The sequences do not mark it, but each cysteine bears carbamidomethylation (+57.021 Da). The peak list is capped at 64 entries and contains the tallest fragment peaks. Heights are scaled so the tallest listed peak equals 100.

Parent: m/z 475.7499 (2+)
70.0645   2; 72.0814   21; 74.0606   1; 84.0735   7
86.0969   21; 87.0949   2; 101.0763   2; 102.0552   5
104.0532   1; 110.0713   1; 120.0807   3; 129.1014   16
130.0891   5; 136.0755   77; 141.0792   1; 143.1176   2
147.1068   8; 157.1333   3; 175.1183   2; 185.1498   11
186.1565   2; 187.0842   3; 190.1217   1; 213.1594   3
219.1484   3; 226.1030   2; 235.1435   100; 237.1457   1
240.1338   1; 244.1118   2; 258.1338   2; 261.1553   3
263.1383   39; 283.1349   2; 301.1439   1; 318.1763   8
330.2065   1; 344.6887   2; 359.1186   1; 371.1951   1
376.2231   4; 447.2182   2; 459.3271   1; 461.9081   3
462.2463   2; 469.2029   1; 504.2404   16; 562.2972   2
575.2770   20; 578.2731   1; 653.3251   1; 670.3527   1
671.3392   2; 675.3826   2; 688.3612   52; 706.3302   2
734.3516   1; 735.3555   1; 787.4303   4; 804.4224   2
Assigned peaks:
72.0814: Imm-V
86.0969: Imm-L/I
102.0552: Imm-E
129.1014: y(1)-18
136.0755: Imm-Y
213.1594: VL internal
235.1435: a(2)
244.1118: y(5)-17(2+)
261.1553: y(2)
263.1383: b(2)
318.1763: y(3)
376.2231: b(3)
447.2182: y(4)
504.2404: y(5)
575.2770: y(6)
670.3527: y(7)-18
671.3392: y(7)-17
688.3612: y(7)
787.4303: y(8)
Likeliest peptide: YVLAGEGNK
Probability correct: 99%
Elemental formula: C42H67N11O14; Monoisotopic mass: 949.4869 Da; Intensity explained: 81%; Bonds covered: 7 of 8; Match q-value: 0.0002; Source protein: Enolase (eno, P0A6Q1); Organism: Escherichia coli

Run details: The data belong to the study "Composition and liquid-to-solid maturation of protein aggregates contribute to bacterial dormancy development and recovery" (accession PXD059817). Sample from Escherichia coli. The study examines how protein aggregation, especially of energy-related proteins, drives ATP depletion and dormancy in Escherichia coli, and how aggregates mature from liquid-like condensates to solid aggregates during the transition from persister to viable-but-nonculturable state. Insoluble protein aggregates were isolated from cultures and analysed by proteomics; only one run is deposited. Cells lysed by homogenizer and sonication; aggregate pellet washed with Triton X-100/deoxycholate, solubilized in 8 M urea, reduced, alkylated, trypsin digested, C18 cleaned; nano-LC C18 reverse phase, Q Exactive HF positive mode DDA top 10. Enzyme used for proteolysis: trypsin. Spectra were acquired on Q Exactive HF.